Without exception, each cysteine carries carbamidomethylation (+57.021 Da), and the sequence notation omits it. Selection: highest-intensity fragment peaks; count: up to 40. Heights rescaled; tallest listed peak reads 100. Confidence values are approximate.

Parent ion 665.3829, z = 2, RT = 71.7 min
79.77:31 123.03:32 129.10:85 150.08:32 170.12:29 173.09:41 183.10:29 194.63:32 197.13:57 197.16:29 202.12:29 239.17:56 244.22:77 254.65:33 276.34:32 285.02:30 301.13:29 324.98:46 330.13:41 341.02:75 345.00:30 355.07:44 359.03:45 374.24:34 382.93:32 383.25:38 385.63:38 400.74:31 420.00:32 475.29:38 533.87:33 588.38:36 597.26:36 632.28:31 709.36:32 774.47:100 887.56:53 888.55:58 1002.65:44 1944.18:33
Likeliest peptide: EAELLSVITNLK (prob. 99%)
Mods: none | Calculated mass: 1328.7551 Da | Intensity explained: 21% | From protein: Centrosomal protein of 290kDa coiled-coil region domain-containing protein (CHLRE_03g167550v5, A0A2K3DWT6) | Organism: Chlamydomonas reinhardtii | Neutral mass: 1328.751 Da
Peak assignments: a2 (173.09) | b3 (330.13) | y3 (374.24) | y4 (475.29) | y5 (588.38) | y7 (774.47) | y8 (887.56)

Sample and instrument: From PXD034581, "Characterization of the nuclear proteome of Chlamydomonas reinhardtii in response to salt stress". Source species: Chlamydomonas reinhardtii. Protease for the digest: trypsin. Instrument = maXis.